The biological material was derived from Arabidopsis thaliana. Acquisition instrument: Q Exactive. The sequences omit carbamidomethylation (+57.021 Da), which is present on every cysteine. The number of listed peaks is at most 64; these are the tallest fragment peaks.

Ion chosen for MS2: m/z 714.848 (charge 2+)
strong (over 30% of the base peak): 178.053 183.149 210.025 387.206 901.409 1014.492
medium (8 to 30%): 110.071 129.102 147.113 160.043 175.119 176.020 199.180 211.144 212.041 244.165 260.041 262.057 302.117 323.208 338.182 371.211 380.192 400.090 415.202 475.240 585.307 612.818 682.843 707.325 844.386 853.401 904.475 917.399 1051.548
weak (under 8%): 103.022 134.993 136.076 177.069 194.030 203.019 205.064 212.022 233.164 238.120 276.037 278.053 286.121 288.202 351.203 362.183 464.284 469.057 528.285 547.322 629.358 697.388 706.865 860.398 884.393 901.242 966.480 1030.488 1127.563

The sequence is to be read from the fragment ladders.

Precursor at m/z 714.848 and 2+, hence neutral mass 1427.681 Da.

y ladder (C-terminus first), start = water + proton (19.018):
y1 175.119: +156.101 = R
y2 338.182: +163.063 = Y
y3 475.240: +137.058 = H
y5 707.325: +232.085 = perhaps M + T (order unknown)
y6 844.386: +137.061 = H
y7 901.409: +57.023 = G
y8 1014.492: +113.083 = L/I
The last y ion falls 414.20 short of MH+, which corresponds to an unassigned stretch

b ladder from the N-terminus, baseline proton = 1.007:
b2 205.064: +204.057 = perhaps G + M(+15.99) (order unknown)
b3 302.117: +97.053 = P
b4 415.202: +113.085 = L/I
b5 528.285: +113.083 = L/I
b6 585.307: +57.022 = G

Together the steps give [gap 204.057]PLLGH[gap 232.085]HYR, with each open stretch written as its mass. L = Leu or Ile.

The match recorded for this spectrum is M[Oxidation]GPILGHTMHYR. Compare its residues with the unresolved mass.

204.057 = M[Oxidation]G (calculated 204.057)
232.085 = TM (calculated 232.088)
Calculated mass 1427.680 Da; observed 1427.681 Da.

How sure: 0.99
Assigned peaks:
- 175.119: y1 +R
- 338.182: y2 +Y
- 475.240: y3 +H
- 707.325: y5 +TM
- 844.386: y6 +H
- 901.409: y7 +G
- 1014.492: y8 +L
- 612.818: y10^2+ +PI
- 205.064: b2 +M[Oxidation]G
- 302.117: b3 +P
- 415.202: b4 +I
- 528.285: b5 +L
- 585.307: b6 +G
- 238.120: b3-64
- 351.203: b4-64
- 464.284: b5-64
- 177.069: a2
- 387.206: a4
- 682.843: prec-64^2+
- 110.071: Imm-H
- 136.076: Imm-Y